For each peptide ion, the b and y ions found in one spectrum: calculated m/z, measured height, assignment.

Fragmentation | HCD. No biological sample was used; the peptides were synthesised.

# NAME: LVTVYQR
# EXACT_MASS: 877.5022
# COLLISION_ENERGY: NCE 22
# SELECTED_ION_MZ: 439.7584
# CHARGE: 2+
M/Z,Intensity (%),Ion
765.425,7,y6
666.357,100,y5
565.309,10,y4
466.241,16,y3
413.276,1,b4
383.216,1,y6 2+
333.682,4,y5 2+
314.207,4,b3
303.178,1,y2
283.158,1,y4 2+
213.160,25,b2
175.119,1,y1

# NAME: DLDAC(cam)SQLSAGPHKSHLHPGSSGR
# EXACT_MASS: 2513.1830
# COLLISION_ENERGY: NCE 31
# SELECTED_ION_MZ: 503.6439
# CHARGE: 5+
M/Z,Intensity (%),Ion
947.481,2,y9
909.434,2,b17 2+
862.951,7,y17 2+
810.422,3,y8
806.409,15,y16 2+
790.304,3,b7
762.893,9,y15 2+
727.374,11,y14 2+
700.677,9,y20 3+
698.863,7,y13 2+
697.338,11,y7
650.337,8,y12 2+
647.333,36,y19 3+
618.322,9,y18 3+
581.807,6,y11 2+
575.636,53,y17 3+
575.213,5,b5
560.279,100,y6
537.941,75,y16 3+
517.760,10,y10 2+
508.931,21,y15 3+
485.252,15,y14 3+
474.244,4,y9 2+
466.245,8,y13 3+
463.226,11,y5
433.894,4,y12 3+
415.182,12,b4
406.204,6,y4
405.714,2,y8 2+
349.172,14,y7 2+
344.145,20,b3
280.643,27,y6 2+
232.140,3,y2
229.118,24,b2
175.119,7,y1

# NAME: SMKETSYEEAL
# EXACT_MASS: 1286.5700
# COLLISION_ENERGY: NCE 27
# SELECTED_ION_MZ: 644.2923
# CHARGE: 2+
M/Z,Intensity (%),Ion
1156.483,40,b10
1085.446,100,b9
1069.505,19,y9
956.403,73,b8
827.360,39,b7
664.297,20,b6
577.265,14,b5
543.226,84,b9 2+
478.705,47,b8 2+
219.080,17,b2
203.139,94,y2
132.102,82,y1

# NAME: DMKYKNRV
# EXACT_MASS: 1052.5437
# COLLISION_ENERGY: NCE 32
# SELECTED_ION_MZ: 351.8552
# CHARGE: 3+
M/Z,Intensity (%),Ion
807.484,6,y6
679.389,100,y5
516.325,60,y4
469.766,13,y7 2+
404.245,44,y6 2+
388.230,60,y3
340.198,14,y5 2+
274.187,6,y2

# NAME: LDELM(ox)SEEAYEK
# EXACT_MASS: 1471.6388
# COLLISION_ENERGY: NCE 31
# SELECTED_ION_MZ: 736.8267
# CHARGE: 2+
M/Z,Intensity (%),Ion
1359.562,16,y11
1244.535,12,y10
1115.493,31,y9
1002.408,79,y8
855.373,100,y7
834.355,5,b7
768.341,15,y6
639.298,28,y5
618.280,5,b5
558.250,14,y9 2+
510.256,22,y4
501.708,9,y8 2+
471.245,15,b4
439.219,26,y3
358.161,93,b3
276.155,22,y2
229.118,86,b2
147.113,31,y1

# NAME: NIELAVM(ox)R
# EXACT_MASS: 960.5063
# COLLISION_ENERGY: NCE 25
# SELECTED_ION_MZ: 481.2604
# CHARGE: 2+
M/Z,Intensity (%),Ion
847.471,1,y7
734.387,100,y6
640.366,1,b6
605.344,33,y5
541.298,1,b5
492.260,23,y4
470.261,3,b4
424.239,3,y7 2+
421.223,10,y3
367.697,1,y6 2+
357.177,18,b3
322.154,3,y2
303.176,1,y5 2+
246.634,1,y4 2+
228.134,39,b2
175.119,2,y1

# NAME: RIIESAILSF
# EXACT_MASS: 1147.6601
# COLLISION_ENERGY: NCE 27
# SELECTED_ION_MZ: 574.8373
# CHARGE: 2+
M/Z,Intensity (%),Ion
983.588,17,b9
896.556,79,b8
783.472,100,b7
670.388,36,b6
599.351,2,b5
512.319,2,b4
492.298,12,b9 2+
479.286,1,y4
448.782,9,b8 2+
392.240,12,b7 2+
383.277,1,b3
366.202,7,y3
335.698,5,b6 2+
270.192,1,b2
253.118,64,y2
166.086,26,y1

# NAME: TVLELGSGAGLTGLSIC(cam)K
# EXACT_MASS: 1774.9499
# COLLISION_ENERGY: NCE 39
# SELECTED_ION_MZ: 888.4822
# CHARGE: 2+
M/Z,Intensity (%),Ion
1462.757,1,y15
1333.714,3,y14
1220.630,10,y13
1163.609,4,y12
1076.577,6,y11
1019.555,3,y10
948.518,11,y9
891.497,3,y8
778.413,20,y7
677.365,22,y6
620.344,9,y5
507.260,38,y4
443.250,16,b4
420.228,15,y3
314.207,30,b3
307.143,79,y2
201.123,100,b2
147.113,7,y1

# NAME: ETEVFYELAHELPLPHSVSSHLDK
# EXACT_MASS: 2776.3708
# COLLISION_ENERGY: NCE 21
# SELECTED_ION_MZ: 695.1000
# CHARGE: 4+
M/Z,Intensity (%),Ion
1106.559,1,y10
1086.558,1,y19 2+
883.450,2,y23 3+
877.762,1,b23 3+
872.447,2,y8
849.767,13,y22 3+
848.444,2,y15 2+
806.753,19,y21 3+
773.730,100,y20 3+
724.708,49,y19 3+
715.394,1,y13 2+
686.347,10,y6
670.353,13,y18 3+
658.852,9,y12 2+
627.339,4,y17 3+
610.325,1,y11 2+
589.644,2,y16 3+
565.965,1,y15 3+
553.783,4,y10 2+
459.209,2,b4
360.140,2,b3
231.098,4,b2
147.113,2,y1

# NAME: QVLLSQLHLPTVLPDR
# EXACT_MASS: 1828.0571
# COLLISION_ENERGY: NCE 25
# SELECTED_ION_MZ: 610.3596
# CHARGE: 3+
M/Z,Intensity (%),Ion
1160.679,1,y10
1047.595,4,y9
1032.620,1,b9
919.536,1,b8
910.536,8,y8
851.007,5,y15 2+
801.472,75,y14 2+
797.452,63,y7
782.477,1,b7
744.930,47,y13 2+
700.399,4,y6
688.388,100,y12 2+
669.393,1,b6
644.872,10,y11 2+
599.351,8,y5
580.843,8,y10 2+
524.301,9,y9 2+
516.814,2,b9 2+
500.283,8,y4
460.272,4,b8 2+
455.771,4,y8 2+
454.302,1,b4
399.229,17,y7 2+
387.199,14,y3
341.218,6,b3
250.645,2,y4 2+
228.134,17,b2
194.103,1,y3 2+
175.119,5,y1

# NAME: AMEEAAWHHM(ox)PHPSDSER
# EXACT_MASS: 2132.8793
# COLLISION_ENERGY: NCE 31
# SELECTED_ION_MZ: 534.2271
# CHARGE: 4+
M/Z,Intensity (%),Ion
924.417,7,y8
837.366,6,y14 2+
801.847,4,y13 2+
771.324,2,b13 2+
766.328,9,y12 2+
690.305,30,y6
688.288,23,y17 3+
673.289,19,y11 2+
644.608,100,y16 3+
604.759,17,y10 2+
601.594,29,y15 3+
558.579,27,y14 3+
536.230,6,y9 2+
511.221,7,y12 3+
506.221,5,y4
462.712,9,y8 2+
449.195,5,y11 3+
414.186,4,y7 2+
391.194,6,y3
345.656,15,y6 2+
332.127,2,b3
203.085,20,b2
175.119,7,y1